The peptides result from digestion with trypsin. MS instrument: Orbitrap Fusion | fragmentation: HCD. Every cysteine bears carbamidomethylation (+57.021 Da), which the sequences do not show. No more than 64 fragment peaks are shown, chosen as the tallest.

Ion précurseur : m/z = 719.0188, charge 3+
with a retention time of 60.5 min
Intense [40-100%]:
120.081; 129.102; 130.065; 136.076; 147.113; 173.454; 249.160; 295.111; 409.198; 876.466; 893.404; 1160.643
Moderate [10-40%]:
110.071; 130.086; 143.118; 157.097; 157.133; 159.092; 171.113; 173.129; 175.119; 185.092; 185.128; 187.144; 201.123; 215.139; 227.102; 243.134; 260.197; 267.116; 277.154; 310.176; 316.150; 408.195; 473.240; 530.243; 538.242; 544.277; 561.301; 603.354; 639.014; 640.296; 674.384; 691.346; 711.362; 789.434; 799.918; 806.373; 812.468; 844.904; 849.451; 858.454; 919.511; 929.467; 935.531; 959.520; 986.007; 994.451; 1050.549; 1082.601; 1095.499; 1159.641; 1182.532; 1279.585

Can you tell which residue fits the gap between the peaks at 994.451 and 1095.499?
For a gap of 101.048, the match is threonine (T), with residue mass 101.048.

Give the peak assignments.
- imm. F, 120.081
- y1-H2O+, 129.102
- y1-NH3+, 130.086
- imm. Y, 136.076
- y1+, 147.113
- imm. W, 159.092
- y2+, 310.176
- y3+, 473.240
- y4+, 544.277
- b5+, 603.354
- y11++, 640.296
- y5+, 691.346
- b6+, 789.434
- y6+, 806.373
- b7-CH4SO+, 812.468
- b7-H2O+, 858.454
- b7+, 876.466
- y7+, 893.404
- y8+, 994.451
- y9+, 1095.499
- y10+, 1182.532
- y11+, 1279.585

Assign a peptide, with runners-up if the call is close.
KIM[+15.9949]LTWSPSTTSDFAYYK
How sure: 99%

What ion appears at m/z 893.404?
At m/z 893.404 the ion is y7+, which denotes the last 7 residues (SDFAYYK), charge 1+.

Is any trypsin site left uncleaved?
1 (after K1).

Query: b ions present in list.
b5, b6 and b7.

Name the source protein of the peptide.
Fibronectin domain-containing lipoprotein (SMUL_0845, A0AA86AM29, Sulfurospirillum multivorans), residues 234 to 251.